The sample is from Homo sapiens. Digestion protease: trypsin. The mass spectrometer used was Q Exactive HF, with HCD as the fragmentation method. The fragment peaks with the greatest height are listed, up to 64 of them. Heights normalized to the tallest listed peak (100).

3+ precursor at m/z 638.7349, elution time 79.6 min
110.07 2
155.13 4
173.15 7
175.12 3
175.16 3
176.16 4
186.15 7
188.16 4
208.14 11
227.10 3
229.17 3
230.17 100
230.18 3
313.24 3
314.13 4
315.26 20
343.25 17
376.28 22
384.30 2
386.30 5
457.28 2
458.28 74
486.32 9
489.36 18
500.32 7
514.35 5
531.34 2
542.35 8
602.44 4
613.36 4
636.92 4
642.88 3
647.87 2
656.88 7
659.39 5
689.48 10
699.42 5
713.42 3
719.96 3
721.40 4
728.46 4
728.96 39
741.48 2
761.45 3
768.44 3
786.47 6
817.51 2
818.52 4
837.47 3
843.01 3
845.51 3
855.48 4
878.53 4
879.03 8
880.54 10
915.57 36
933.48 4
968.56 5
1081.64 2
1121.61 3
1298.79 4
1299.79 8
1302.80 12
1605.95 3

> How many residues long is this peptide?
Length: 11 residues.

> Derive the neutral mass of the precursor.
(m/z − 1.00728) × 3 = 1913.183 Da.

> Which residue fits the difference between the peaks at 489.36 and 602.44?
The residue matching the gap of 113.08 is leucine or isoleucine (L/I), residue mass 113.08.

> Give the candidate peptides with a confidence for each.
(tmt)-IDPSK(tmt)PESILK(tmt) (prob. 99%)

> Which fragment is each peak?
internal-PE at 227.10 | intact tag at 230.17 | internal-PES at 314.13 | a1 at 315.26 | b1 at 343.25 | y1 at 376.28 | b2 at 458.28 | y2 at 489.36 | b5++ at 500.32 | internal-PSK(tmt) at 542.35 | y3 at 602.44 | b7++ at 613.36 | y7++ at 636.92 | b8-H2O++ at 647.87 | b8++ at 656.88 | y4 at 689.48 | b9++ at 713.42 | y9-H2O++ at 719.96 | y9++ at 728.96 | b10-NH3++ at 761.45 | internal-PSK(tmt)PE at 768.44 | y10++ at 786.47 | y5 at 818.52 | internal-PSK(tmt)PES at 855.48 | y6 at 915.57

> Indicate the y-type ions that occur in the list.
y1, y2, y3, y4, y5, y6, y7, y9 and y10.

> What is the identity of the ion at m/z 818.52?
m/z 818.52 is y5: the last 5 residues (ESILK), charge 1+.

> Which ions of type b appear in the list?
b1, b2, b5, b7, b8 and b9.

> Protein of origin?
LRP chaperone MESD (MESD, Q14696), residues 96 to 106.